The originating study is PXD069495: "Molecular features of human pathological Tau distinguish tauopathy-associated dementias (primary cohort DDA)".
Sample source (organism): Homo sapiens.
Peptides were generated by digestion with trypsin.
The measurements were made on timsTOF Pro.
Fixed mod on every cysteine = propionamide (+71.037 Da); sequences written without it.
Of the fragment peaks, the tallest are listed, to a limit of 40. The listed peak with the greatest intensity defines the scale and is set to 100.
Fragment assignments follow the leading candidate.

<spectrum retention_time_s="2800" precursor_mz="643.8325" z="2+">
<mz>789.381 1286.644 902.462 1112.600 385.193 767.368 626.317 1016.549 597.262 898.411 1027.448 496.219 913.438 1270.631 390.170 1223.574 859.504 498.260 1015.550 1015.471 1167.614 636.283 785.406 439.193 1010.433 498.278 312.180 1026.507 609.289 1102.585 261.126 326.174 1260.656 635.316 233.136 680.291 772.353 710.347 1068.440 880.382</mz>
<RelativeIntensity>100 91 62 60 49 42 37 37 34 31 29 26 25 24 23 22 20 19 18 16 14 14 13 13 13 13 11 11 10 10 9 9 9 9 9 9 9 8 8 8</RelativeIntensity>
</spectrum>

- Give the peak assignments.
  y2 312.180, y3 498.260, y4 626.317, y6 902.462, y7 1015.550, y8 1112.600, b3 385.193, b4 498.278, b6 789.381, y4-NH3 609.289, y5-NH3 772.353, p-NH3++ 635.316, p 1286.644

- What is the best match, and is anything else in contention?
  CPLLYQWHR [high]